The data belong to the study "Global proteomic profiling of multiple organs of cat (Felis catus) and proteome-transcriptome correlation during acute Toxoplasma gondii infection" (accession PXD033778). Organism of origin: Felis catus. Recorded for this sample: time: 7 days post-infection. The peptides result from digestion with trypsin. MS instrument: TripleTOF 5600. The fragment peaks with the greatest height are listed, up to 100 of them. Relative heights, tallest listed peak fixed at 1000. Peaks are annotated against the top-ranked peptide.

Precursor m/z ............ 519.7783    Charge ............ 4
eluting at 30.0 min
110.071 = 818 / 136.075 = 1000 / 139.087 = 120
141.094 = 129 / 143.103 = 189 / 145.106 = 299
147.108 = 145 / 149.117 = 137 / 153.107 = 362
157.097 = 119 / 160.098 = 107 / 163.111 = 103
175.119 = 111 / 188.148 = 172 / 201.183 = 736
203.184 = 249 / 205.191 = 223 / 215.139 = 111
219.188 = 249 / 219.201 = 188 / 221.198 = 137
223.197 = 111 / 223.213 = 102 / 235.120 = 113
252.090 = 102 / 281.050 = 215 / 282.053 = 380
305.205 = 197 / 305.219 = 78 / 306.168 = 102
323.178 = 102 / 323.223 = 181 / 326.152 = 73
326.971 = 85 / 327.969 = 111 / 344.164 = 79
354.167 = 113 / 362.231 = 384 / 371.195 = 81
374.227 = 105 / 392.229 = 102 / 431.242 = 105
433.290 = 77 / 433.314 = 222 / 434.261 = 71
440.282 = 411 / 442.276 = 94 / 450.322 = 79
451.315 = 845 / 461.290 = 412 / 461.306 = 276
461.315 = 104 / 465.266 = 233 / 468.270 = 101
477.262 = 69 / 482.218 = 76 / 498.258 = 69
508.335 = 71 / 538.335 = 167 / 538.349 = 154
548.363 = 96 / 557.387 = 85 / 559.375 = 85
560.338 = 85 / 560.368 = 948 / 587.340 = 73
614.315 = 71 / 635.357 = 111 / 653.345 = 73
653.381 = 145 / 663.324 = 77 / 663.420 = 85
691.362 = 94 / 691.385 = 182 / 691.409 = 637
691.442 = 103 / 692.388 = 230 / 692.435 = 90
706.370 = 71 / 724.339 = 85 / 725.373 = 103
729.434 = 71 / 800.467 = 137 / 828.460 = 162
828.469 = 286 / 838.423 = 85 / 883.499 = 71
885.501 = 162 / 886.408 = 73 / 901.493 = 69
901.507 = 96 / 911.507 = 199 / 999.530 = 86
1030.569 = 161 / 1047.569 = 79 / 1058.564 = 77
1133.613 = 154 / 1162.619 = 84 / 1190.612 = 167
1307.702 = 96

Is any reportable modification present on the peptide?
Yes, it is modified: an iTRAQ 8-plex tag on the N-terminus and an iTRAQ 8-plex tag on K14.

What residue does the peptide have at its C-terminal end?
Lysine, K.

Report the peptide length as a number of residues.
14 residues.

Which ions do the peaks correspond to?
y1+: 451.315
y2+: 538.349
b1+: 362.231
b2+: 461.306
b3+: 560.368
b4+: 691.409
b5+: 828.469
b6++: 465.266
b8+: 1133.613
b9+: 1190.612
y3-NH3+: 635.357
b6-H2O+: 911.507
b7-H2O+: 1058.564
a2+: 433.314
a4+: 663.420
H immonium: 110.071
Y immonium: 136.075

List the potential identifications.
  (itraq8)-GVVMHTFGGYANSK(itraq8), confident

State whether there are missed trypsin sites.
None present.

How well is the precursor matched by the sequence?
The calculated m/z is 519.7844, so the error is -11.7 ppm.